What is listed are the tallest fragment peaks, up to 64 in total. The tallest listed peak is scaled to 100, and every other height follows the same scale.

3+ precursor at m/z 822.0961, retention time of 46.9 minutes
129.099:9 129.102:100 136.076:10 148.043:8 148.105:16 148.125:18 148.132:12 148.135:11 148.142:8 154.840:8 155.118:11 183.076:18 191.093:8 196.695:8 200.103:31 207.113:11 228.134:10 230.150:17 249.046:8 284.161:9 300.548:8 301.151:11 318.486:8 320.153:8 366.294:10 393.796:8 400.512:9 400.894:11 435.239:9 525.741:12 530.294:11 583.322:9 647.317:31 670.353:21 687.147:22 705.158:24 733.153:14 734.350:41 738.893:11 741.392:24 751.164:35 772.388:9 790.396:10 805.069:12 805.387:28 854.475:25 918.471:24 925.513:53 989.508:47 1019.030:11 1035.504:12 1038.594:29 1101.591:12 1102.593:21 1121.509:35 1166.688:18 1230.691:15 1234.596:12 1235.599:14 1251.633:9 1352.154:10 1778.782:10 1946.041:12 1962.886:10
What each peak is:
y_3 +M[+15.9949]IR: 435.239
y_5 +PD: 647.317
y_6 +S: 734.350
y_7 +A: 805.387
y_8 +L: 918.471
y_9 +A: 989.508
y_10 +I: 1102.593
y_11 +K: 1230.691
b_2 +AQ: 200.103
b_3 +T: 301.151
b_5 +KT: 530.294
b_9(2+): 525.741
b_10 +A: 1121.509
b_11 +I: 1234.596
y_5-CH4SO: 583.322
y_6-CH4SO: 670.353
y_7-CH4SO: 741.392
y_8-CH4SO: 854.475
y_9-CH4SO: 925.513
y_10-CH4SO: 1038.594
y_11-CH4SO: 1166.688
b_2-NH3: 183.076
b_11 M+1: 1235.599
Assignment: AQTKTEEFDAIKIALASPDM[+15.9949]IR [near certain]
Mods: oxidation on M20; Molecular formula: C107H178N28O36S; Monoisotopic mass: 2463.2679 Da; Error: -0.6 ppm; Explained intensity: 48%; Bonds covered: 13 of 21; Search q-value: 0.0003; Species: Escherichia coli; Order not fixed by the main ion series: A1-Q2, K4-T5, E6-D9, P18-D19, M20-R22

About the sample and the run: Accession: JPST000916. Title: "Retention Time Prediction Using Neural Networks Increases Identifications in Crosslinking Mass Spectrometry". Taxonomy: Escherichia coli. The sample: material: Fanconi anaemia monoubiquitin ligase complex; extract: SCX fractionation; fraction: SCX 25 to 28. Digest: trypsin. Instrument: Q Exactive.